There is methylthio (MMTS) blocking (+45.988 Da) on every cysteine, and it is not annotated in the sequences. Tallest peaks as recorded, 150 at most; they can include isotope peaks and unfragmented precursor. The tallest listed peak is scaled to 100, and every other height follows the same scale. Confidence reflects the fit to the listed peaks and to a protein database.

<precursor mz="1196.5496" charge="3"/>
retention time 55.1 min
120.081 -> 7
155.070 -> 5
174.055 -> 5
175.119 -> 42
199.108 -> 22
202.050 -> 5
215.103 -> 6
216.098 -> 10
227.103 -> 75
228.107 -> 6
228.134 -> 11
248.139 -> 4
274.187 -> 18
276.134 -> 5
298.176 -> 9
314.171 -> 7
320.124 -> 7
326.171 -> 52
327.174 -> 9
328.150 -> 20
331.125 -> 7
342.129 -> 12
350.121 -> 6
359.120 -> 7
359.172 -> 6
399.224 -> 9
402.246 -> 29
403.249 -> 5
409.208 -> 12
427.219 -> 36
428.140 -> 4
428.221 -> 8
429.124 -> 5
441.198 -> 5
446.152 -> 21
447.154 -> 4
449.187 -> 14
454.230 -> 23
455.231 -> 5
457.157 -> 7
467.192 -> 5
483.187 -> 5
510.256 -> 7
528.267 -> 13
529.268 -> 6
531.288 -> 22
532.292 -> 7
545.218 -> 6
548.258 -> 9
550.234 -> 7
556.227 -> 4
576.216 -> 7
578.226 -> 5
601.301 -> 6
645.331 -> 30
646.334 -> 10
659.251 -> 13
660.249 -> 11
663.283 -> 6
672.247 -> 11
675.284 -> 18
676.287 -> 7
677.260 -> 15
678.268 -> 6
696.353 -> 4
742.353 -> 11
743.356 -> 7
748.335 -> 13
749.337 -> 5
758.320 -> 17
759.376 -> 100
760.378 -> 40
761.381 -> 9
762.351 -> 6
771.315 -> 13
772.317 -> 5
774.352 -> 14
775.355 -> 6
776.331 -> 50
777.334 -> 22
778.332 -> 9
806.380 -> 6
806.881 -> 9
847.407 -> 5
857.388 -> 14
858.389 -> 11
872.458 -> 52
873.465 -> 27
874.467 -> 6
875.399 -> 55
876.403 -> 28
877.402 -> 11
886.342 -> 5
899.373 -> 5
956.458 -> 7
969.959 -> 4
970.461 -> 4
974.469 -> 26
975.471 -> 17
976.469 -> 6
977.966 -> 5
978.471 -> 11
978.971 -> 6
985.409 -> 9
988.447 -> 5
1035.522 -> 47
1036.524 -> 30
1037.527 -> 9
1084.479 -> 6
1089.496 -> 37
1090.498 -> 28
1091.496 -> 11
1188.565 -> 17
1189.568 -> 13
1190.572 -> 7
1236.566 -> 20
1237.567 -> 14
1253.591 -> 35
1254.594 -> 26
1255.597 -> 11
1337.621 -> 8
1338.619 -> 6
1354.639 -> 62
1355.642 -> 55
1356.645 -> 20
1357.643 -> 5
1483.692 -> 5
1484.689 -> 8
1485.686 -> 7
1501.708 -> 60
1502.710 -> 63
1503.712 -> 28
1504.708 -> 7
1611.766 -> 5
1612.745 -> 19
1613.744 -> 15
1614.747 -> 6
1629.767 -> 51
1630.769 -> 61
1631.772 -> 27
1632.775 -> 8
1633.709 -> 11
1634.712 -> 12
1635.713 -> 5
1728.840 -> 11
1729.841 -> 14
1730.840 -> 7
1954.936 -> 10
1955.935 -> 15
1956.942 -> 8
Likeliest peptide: TPEVTCVVVDVSQDDPEVQFTW(diox)YINNEQVR
P(correct): 90%
Calculated monoisotopic mass: 3586.6232 Da
Intensity explained: 92%
Bonds covered: 24 of 29
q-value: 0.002
Observed mass: 3586.627 Da
Fragment annotation:
759.376  y6
227.103  PE internal
1502.710  y11 iso1
1354.639  y10
1630.769  y12 iso1
1501.708  y11
1355.642  y10 iso1
875.399  b8
872.458  y7
326.171  PEV internal
1629.767  y12
776.331  b7
1035.522  y8
175.119  y1
760.378  y6 iso1
1089.496  b10
427.219  b4
1253.591  y9
1036.524  y8 iso1
645.331  y5
402.246  y3
1503.712  y11 iso2
876.403  b8 iso1
1090.498  b10 iso1
1631.772  y12 iso2
873.465  y7 iso1
974.469  b9
1254.594  y9 iso1
454.230  PEVQ internal
777.334  b7 iso1
199.108  b2
531.288  y4
446.152  SQDD internal
1356.645  y10 iso2
1236.566  y9-NH3
328.150  b3
1612.745  y12-NH3
274.187  y2
675.284  PEVTCV internal
1188.565  b11
758.320  b7-H2O
975.471  b9 iso1
677.260  b6
1613.744  y12-NH3 iso1
1955.935  y15 iso1
1237.567  y9-NH3 iso1
1729.841  y13 iso1
449.187  VTCV internal
857.388  b8-H2O
1189.568  b11 iso1
528.267  b5
748.335  a7
659.251  b6-H2O
1634.712  b15 iso1
409.208  b4-H2O
342.129  DPE internal
1255.597  y9 iso2
742.353  y6-NH3
877.402  b8 iso2
1728.840  y13
858.389  b8-H2O iso1
1633.709  b15
228.134  VQ internal
1091.496  b10 iso2
216.098  SQ internal
1954.936  y15
646.334  y5 iso1
761.381  y6 iso2
1037.527  y8 iso2
778.332  b7 iso2
399.224  a4
327.174  PEV internal iso1
806.881  y12-NH3++
428.221  b4 iso1
1484.689  y11-NH3
1632.775  y12 iso3
1956.942  y15 iso2
1337.621  y10-NH3
314.171  VVD internal
359.120  QDD internal
331.125  SQD internal
532.292  y4 iso1
1504.708  y11 iso3
1485.686  y11-NH3 iso1
510.256  b5-H2O
576.216  PEVTC internal
743.356  y6-NH3 iso1
457.157  DDPE internal
320.124  TW(diox) internal
676.287  PEVTCV internal iso1
956.458  b9-H2O
1190.572  b11 iso2
1730.840  y13 iso2
120.081  imm F
228.107  PE internal iso1
350.121  VTC internal
529.268  b5 iso1
806.380  y12-H2O++
1338.619  y10-NH3 iso1
601.301  PEVQF internal
1084.479  y17-NH3++
874.467  y7 iso2
1614.747  y12-NH3 iso2
215.103  VD internal
976.469  b9 iso2
678.268  b6 iso1
467.192  FTW(diox) internal
847.407  a8
276.134  QF internal
1611.766  y12-H2O
403.249  y3 iso1
455.231  PEVQ internal iso1
441.198  DPEV internal
1635.713  b15 iso2
1483.692  y11-H2O
1357.643  y10 iso3
749.337  a7 iso1
977.966  y15++
483.187  TW(diox)Y internal
248.139  QF-CO internal
447.154  SQDD internal iso1

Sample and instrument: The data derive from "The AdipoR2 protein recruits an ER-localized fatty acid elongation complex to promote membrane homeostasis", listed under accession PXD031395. Species in the dataset: Caenorhabditis elegans and Homo sapiens. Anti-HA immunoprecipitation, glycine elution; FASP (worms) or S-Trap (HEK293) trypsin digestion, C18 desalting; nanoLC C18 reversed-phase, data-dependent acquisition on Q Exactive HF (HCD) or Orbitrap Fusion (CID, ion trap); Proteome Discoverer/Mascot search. The sample: strain: HEK293; material: cells; genotype: HA::AdipoR2 stable expression; extract: anti-HA immunoprecipitate; method: Q Exactive HF, HCD. The proteins were cleaved with trypsin. The data were collected using HCD fragmentation.